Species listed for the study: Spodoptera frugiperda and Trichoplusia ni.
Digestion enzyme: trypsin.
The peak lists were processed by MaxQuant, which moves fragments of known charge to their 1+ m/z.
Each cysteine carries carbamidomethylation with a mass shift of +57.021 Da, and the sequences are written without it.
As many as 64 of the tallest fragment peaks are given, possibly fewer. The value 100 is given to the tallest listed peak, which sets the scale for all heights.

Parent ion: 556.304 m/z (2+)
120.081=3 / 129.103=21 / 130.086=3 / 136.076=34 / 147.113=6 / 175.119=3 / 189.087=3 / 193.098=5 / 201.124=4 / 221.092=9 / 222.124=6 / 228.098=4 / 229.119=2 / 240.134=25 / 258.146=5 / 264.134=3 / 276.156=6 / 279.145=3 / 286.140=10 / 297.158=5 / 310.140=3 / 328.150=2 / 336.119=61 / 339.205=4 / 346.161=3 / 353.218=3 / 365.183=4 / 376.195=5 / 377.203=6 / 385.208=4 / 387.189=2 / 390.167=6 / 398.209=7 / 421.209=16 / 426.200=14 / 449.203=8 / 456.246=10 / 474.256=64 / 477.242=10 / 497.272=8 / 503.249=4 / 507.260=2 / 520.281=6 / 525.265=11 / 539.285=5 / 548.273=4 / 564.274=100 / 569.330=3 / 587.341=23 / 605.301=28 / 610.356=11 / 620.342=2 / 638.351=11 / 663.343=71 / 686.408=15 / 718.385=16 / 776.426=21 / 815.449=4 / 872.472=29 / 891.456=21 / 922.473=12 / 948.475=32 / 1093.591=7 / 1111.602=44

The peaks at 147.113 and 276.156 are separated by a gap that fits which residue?
The spacing of 129.043 matches glutamate (E), whose residue mass is 129.043.

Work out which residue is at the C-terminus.
Lysine (K).

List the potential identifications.
(-17.03)-QKGEVLPTEK, near certain

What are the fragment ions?
147.113,y(1)
276.156,y(2)
377.203,y(3)
474.256,y(4)
587.341,y(5)
686.408,y(6)
815.449,y(7)
872.472,y(8)
240.134,b(2)
297.158,b(3)
426.200,b(4)
525.265,b(5)
638.351,b(6)
129.103,y(1)-H2O
130.086,y(1)-NH3
258.146,y(2)-H2O
456.246,y(4)-H2O
569.330,y(5)-H2O
222.124,b(2)-H2O
279.145,b(3)-H2O
507.260,b(5)-H2O
620.342,b(6)-H2O
718.385,b(7)-NH3
948.475,b(9)-NH3
497.272,a(5)
610.356,a(6)
1111.602,parent
286.140,GEV internal
310.140,PTE-H2O internal
328.150,PTE internal

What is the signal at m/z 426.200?
At m/z 426.200 the ion is b(4), which denotes the first 4 residues (QKGE), charge 1+.

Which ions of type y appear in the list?
y1, y2, y3, y4, y5, y6, y7 and y8.